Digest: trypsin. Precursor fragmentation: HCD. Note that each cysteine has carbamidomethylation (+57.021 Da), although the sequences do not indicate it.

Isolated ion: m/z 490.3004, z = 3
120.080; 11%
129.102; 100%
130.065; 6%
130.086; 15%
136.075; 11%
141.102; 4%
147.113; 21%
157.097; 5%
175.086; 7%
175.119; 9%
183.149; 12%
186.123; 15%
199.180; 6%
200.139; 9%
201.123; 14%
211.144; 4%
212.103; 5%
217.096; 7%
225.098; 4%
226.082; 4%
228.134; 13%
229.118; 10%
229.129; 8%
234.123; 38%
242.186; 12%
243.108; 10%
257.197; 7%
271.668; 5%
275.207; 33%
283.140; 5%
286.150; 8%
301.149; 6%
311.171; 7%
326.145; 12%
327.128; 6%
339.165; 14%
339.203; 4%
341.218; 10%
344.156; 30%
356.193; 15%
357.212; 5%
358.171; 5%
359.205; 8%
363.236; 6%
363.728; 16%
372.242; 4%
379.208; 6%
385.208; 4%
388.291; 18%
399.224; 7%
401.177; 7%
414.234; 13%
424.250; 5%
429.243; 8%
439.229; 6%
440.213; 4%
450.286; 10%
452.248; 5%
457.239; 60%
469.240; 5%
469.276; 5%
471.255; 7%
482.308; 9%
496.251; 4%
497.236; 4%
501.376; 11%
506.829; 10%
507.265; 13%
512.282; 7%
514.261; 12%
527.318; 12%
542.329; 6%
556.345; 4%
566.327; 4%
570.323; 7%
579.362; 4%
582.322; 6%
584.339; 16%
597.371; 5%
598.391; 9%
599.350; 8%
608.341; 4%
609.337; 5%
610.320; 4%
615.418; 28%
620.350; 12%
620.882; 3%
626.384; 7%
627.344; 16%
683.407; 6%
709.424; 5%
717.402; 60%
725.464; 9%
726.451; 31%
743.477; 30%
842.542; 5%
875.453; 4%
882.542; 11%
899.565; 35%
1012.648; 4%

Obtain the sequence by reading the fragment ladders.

With m/z 490.3004 and charge 3+, the precursor has a neutral mass of 1467.879 Da.

The y ladder begins at 19.018 (water plus a proton) and is read from the C-terminus:
y1 147.113: +128.095 = K
y2 275.207: +128.094 = K
y3 388.291: +113.084 = L/I
y4 501.376: +113.085 = L/I
y5 615.418: +114.042 = N
y6 743.477: +128.059 = Q
y7 842.542: +99.065 = V
y8 899.565: +57.023 = G
y9 1012.648: +113.083 = L/I
From the last y ion up to MH+: 456.24 = a gap of unknown composition

b ladder from the N-terminus, baseline proton = 1.007:
b2 229.129: +228.122 = maybe D + L/I, or E + V; order not shown
b3 344.156: +115.027 = D
b4 457.239: +113.083 = L/I
b5 570.323: +113.084 = L/I
b6 627.344: +57.021 = G

Putting the steps together: [228.122 Da]DLLGVQNLLKK. This is not a full sequence. Each L may be isoleucine.

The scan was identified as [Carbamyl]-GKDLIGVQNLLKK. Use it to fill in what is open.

The gap of 228.122 is [Carbamyl]-GK, calculated 228.122.
Whole peptide: calculated 1467.877 Da, measured 1467.879.

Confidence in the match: secure
Fragment ions:
m/z 129.102: y1-H2O
m/z 457.239: b4
m/z 899.565: y8
m/z 275.207: y2
m/z 726.451: y6-NH3
m/z 743.477: y6
m/z 344.156: b3
m/z 615.418: y5
m/z 147.113: y1
m/z 388.291: y3
m/z 627.344: b6
m/z 363.728: y6-NH3 2+
m/z 130.086: y1-NH3
m/z 356.193: internal-QNL
m/z 326.145: b3-H2O
m/z 501.376: y4
m/z 882.542: y8-NH3
m/z 450.286: y8 2+
m/z 341.218: internal-NLL
m/z 506.829: y9 2+
m/z 598.391: y5-NH3
m/z 429.243: a4
m/z 599.350: a6
m/z 229.129: b2
m/z 570.323: b5
m/z 257.197: y2-H2O
m/z 399.224: internal-DLIG
m/z 327.128: b3-NH3
m/z 542.329: a5
m/z 439.229: b4-H2O
m/z 842.542: y7
m/z 357.212: internal-KDL
m/z 469.276: internal-QNLL
m/z 212.103: b2-NH3
m/z 609.337: b6-H2O
m/z 372.242: y6 2+
m/z 440.213: b4-NH3
m/z 610.320: b6-NH3
m/z 1012.648: y9
m/z 620.882: y11 2+